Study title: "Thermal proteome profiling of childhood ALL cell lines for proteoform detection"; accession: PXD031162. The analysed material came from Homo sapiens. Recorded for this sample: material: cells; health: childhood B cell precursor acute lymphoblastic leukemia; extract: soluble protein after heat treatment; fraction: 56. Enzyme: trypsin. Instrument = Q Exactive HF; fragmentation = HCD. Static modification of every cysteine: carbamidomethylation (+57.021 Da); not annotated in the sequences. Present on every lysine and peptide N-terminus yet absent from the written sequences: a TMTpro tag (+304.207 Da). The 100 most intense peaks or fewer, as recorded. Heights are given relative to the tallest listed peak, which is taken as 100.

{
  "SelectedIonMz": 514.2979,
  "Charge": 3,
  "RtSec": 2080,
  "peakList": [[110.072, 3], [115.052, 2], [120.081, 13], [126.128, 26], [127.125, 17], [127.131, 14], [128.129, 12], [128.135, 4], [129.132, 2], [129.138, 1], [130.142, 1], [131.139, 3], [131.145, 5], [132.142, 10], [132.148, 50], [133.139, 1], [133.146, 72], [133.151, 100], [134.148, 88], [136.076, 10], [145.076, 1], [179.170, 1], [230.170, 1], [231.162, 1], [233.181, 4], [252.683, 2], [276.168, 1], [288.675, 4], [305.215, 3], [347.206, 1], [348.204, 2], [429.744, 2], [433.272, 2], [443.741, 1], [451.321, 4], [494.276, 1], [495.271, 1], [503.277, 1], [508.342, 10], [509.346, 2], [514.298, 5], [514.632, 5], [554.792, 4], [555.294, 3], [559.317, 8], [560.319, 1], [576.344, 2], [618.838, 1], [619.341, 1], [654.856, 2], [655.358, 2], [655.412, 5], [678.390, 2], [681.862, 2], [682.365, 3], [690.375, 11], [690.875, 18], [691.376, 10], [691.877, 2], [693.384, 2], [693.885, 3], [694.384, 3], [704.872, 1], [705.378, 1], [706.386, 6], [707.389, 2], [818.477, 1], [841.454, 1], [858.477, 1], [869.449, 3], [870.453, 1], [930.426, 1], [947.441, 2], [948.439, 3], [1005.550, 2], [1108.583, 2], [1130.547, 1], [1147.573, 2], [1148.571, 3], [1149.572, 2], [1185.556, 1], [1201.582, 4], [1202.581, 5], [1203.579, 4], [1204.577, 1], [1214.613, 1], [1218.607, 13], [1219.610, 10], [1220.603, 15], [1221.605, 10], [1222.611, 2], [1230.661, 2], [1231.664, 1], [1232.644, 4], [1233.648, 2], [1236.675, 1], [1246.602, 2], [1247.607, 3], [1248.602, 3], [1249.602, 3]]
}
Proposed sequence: VGDYFFGK [very likely, 85%]
Mods: only the fixed ones; Formula: C62[13C]14H111N11[15N]4O18; Calculated mass: 1539.8583 Da; Share of listed intensity explained: 66%; From protein: Endoplasmic reticulum aminopeptidase 1 (ERAP1, Q9NZ08); Protein positions: 396-403; Protein's organism: Homo sapiens; Order not shown by the fragments: V1-F5
Peak identities: {"133.151": "reporter", "134.148": "reporter", "133.146": "reporter", "132.148": "reporter", "126.128": "reporter", "127.125": "reporter", "127.131": "reporter", "120.081": "F immonium", "128.129": "reporter", "136.076": "Y immonium", "132.142": "reporter", "508.342": "y2", "514.632": "p+++ isotope", "655.412": "y3", "131.145": "reporter", "514.298": "p+++", "128.135": "reporter", "451.321": "y1", "305.215": "whole tag", "131.139": "reporter", "129.132": "reporter", "509.346": "y2 isotope", "130.142": "reporter", "129.138": "reporter", "133.139": "reporter"}